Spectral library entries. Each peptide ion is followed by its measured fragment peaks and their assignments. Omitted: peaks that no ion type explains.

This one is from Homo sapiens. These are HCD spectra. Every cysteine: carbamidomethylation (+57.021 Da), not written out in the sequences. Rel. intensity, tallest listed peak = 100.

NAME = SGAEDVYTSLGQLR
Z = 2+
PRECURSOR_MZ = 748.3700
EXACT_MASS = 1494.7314
│ m/z │ Intensity [%] │ annotation │
│ 136.075 │ 3 │ imm(Y) │
│ 145.060 │ 10 │ b2 │
│ 175.118 │ 10 │ y1 │
│ 201.087 │ 3 │ internal-AE │
│ 216.097 │ 12 │ b3 │
│ 245.074 │ 2 │ internal-ED │
│ 258.105 │ 2 │ internal-GAE │
│ 288.202 │ 5 │ y2 │
│ 327.131 │ 2 │ b4-H2O │
│ 345.140 │ 12 │ b4 │
│ 442.154 │ 13 │ b5-H2O │
│ 460.163 │ 17 │ b5 │
│ 473.282 │ 17 │ y4 │
│ 531.238 │ 4 │ a6 │
│ 559.235 │ 12 │ b6 │
│ 586.366 │ 13 │ y5 │
│ 673.396 │ 26 │ y6 │
│ 774.443 │ 47 │ y7 │
│ 919.504 │ 4 │ y8-H2O │
│ 937.507 │ 100 │ y8 │
│ 1036.576 │ 21 │ y9 │
│ 1151.605 │ 21 │ y10 │
│ 1280.638 │ 9 │ y11 │
How sure: very high, 99%

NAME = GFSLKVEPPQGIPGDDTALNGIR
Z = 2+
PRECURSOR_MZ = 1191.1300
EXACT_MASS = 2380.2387
│ m/z │ Intensity [%] │ annotation │
│ 120.083 │ 4 │ imm(F) │
│ 175.121 │ 6 │ y1 │
│ 205.097 │ 5 │ b2 │
│ 242.186 │ 8 │ internal-LK │
│ 274.117 │ 12 │ b3-H2O │
│ 292.128 │ 19 │ b3 │
│ 345.228 │ 3 │ y3 │
│ 377.217 │ 5 │ a4 │
│ 387.202 │ 17 │ b4-H2O │
│ 405.213 │ 11 │ b4 │
│ 459.270 │ 3 │ y4 │
│ 493.275 │ 5 │ internal-PPQGI │
│ 533.307 │ 8 │ b5 │
│ 604.382 │ 5 │ a6 │
│ 614.366 │ 15 │ b6-H2O │
│ 632.374 │ 33 │ b6 │
│ 733.423 │ 5 │ a7 │
│ 743.409 │ 6 │ b7-H2O │
│ 744.433 │ 17 │ y7 │
│ 761.417 │ 61 │ b7 │
│ 810.918 │ 31 │ y16++ │
│ 858.473 │ 4 │ b8 │
│ 859.460 │ 15 │ y8 │
│ 989.024 │ 5 │ y19++ │
│ 1128.561 │ 45 │ y11 │
│ 1182.127 │ 4 │ precursor-H2O++ │
│ 1241.647 │ 3 │ y12 │
│ 1253.682 │ 12 │ b12 │
│ 1298.669 │ 8 │ y13 │
│ 1409.706 │ 3 │ y14-NH3 │
│ 1522.784 │ 2 │ b15 │
│ 1523.780 │ 12 │ y15 │
│ 1602.829 │ 5 │ y16-H2O │
│ 1603.802 │ 5 │ y16-NH3 │
│ 1620.831 │ 100 │ y16 │
│ 1731.872 │ 5 │ y17-H2O │
│ 1749.872 │ 20 │ y17 │
│ 1848.939 │ 12 │ y18 │
How sure: very high, 99%

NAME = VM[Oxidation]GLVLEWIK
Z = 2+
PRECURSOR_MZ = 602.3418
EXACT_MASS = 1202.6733
│ m/z │ Intensity [%] │ annotation │
│ 129.102 │ 7 │ y1-H2O │
│ 130.086 │ 8 │ y1-NH3 │
│ 147.113 │ 15 │ y1 │
│ 159.092 │ 9 │ imm(W) │
│ 183.113 │ 18 │ b2-CH4SO │
│ 205.064 │ 11 │ internal-M[Oxidation]G │
│ 213.159 │ 4 │ internal-LV │
│ 240.134 │ 4 │ b3-CH4SO │
│ 243.133 │ 3 │ internal-LE │
│ 247.111 │ 30 │ b2 │
│ 260.196 │ 12 │ y2 │
│ 270.181 │ 7 │ internal-GLV │
│ 304.132 │ 25 │ b3 │
│ 316.129 │ 4 │ internal-EW │
│ 318.148 │ 14 │ internal-M[Oxidation]GL │
│ 342.201 │ 5 │ internal-VLE │
│ 353.216 │ 3 │ b4-CH4SO │
│ 383.265 │ 3 │ internal-GLVL │
│ 389.221 │ 15 │ a4 │
│ 417.214 │ 11 │ b4 │
│ 429.212 │ 10 │ internal-LEW │
│ 446.275 │ 25 │ y3 │
│ 516.285 │ 3 │ b5 │
│ 520.811 │ 13 │ y9-CH4SO++ │
│ 528.281 │ 7 │ internal-VLEW │
│ 544.295 │ 3 │ y9-NH3++ │
│ 552.807 │ 5 │ y9++ │
│ 557.306 │ 4 │ y4-H2O │
│ 570.344 │ 19 │ precursor-CH4SO++ │
│ 575.317 │ 15 │ y4 │
│ 670.393 │ 5 │ y5-H2O │
│ 688.401 │ 38 │ y5 │
│ 694.410 │ 4 │ b7-CH4SO │
│ 787.471 │ 46 │ y6 │
│ 880.495 │ 6 │ b8-CH4SO │
│ 900.557 │ 9 │ y7 │
│ 957.575 │ 100 │ y8 │
│ 1040.607 │ 8 │ y9-CH4SO │
│ 1104.612 │ 9 │ y9 │
How sure: very high, 99%

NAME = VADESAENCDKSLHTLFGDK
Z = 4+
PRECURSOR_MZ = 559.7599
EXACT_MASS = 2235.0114
│ m/z │ Intensity [%] │ annotation │
│ 110.071 │ 23 │ imm(H) │
│ 120.081 │ 21 │ imm(F) │
│ 129.102 │ 100 │ y1-H2O │
│ 130.086 │ 18 │ y1-NH3 │
│ 131.081 │ 16 │ internal-SA-CO │
│ 141.065 │ 19 │ internal-SA-H2O │
│ 143.118 │ 91 │ a2 │
│ 147.112 │ 27 │ y1 │
│ 159.076 │ 30 │ internal-SA │
│ 171.112 │ 52 │ b2 │
│ 187.071 │ 36 │ internal-AD │
│ 199.071 │ 17 │ internal-ES-H2O │
│ 201.087 │ 7 │ internal-AE │
│ 217.081 │ 58 │ internal-ES │
│ 245.076 │ 44 │ internal-DE │
│ 262.139 │ 7 │ y2 │
│ 270.108 │ 6 │ internal-ESA-H2O │
│ 286.138 │ 12 │ b3 │
│ 288.118 │ 6 │ internal-ESA │
│ 314.097 │ 11 │ internal-DES-H2O │
│ 316.114 │ 7 │ internal-ADE │
│ 319.160 │ 22 │ y3 │
│ 332.107 │ 10 │ internal-DES │
│ 409.211 │ 9 │ y7++ │
│ 466.228 │ 28 │ y4 │
│ 579.318 │ 13 │ y5 │
│ 607.953 │ 8 │ y16+++ │
│ 680.360 │ 20 │ y6 │
│ 710.848 │ 9 │ y12++ │
│ 759.356 │ 9 │ y13-NH3++ │
│ 767.867 │ 19 │ y13++ │
│ 817.419 │ 16 │ y7 │
│ 823.388 │ 13 │ y14-H2O++ │
│ 832.390 │ 16 │ y14++ │
│ 867.909 │ 15 │ y15++ │
│ 902.414 │ 6 │ y16-H2O++ │
│ 902.913 │ 11 │ y16-NH3++ │
│ 911.422 │ 31 │ y16++ │
│ 1017.535 │ 12 │ y9 │
How sure: very high, 99%

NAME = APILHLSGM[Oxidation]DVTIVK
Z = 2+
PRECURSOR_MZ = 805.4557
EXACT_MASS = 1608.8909
│ m/z │ Intensity [%] │ annotation │
│ 110.072 │ 8 │ imm(H) │
│ 129.103 │ 23 │ y1-H2O │
│ 130.086 │ 7 │ y1-NH3 │
│ 141.102 │ 8 │ a2 │
│ 147.113 │ 32 │ y1 │
│ 169.098 │ 29 │ b2 │
│ 223.157 │ 8 │ internal-LH-CO │
│ 246.183 │ 37 │ y2 │
│ 251.151 │ 23 │ internal-LH │
│ 282.183 │ 41 │ b3 │
│ 324.229 │ 9 │ internal-PIL │
│ 341.254 │ 8 │ y3-H2O │
│ 359.267 │ 7 │ y3 │
│ 367.272 │ 18 │ a4 │
│ 395.266 │ 29 │ b4 │
│ 460.315 │ 18 │ y4 │
│ 504.333 │ 11 │ a5 │
│ 526.267 │ 7 │ b10++ │
│ 532.328 │ 58 │ b5 │
│ 559.381 │ 10 │ y5 │
│ 608.327 │ 51 │ y11++ │
│ 617.322 │ 35 │ b12-H2O++ │
│ 617.417 │ 11 │ a6 │
│ 626.325 │ 27 │ b12++ │
│ 645.409 │ 53 │ b6 │
│ 664.866 │ 23 │ y12++ │
│ 673.867 │ 6 │ b13-H2O++ │
│ 732.447 │ 11 │ b7 │
│ 769.934 │ 8 │ y14++ │
│ 770.438 │ 10 │ y14++ isotope │
│ 773.457 │ 100 │ precursor-CH4SO++ │
│ 796.438 │ 9 │ precursor-H2O++ │
│ 796.953 │ 21 │ precursor-NH3++ │
│ 878.465 │ 22 │ y8 │
│ 901.506 │ 38 │ y9-CH4SO │
│ 965.503 │ 69 │ y9 │
│ 1014.587 │ 28 │ y10-CH4SO │
│ 1078.580 │ 55 │ y10 │
│ 1150.595 │ 24 │ b11 │
│ 1151.641 │ 38 │ y11-CH4SO │
│ 1215.641 │ 40 │ y11 │
│ 1328.721 │ 11 │ y12 │
│ 1364.743 │ 18 │ b13 │
How sure: very high, 99%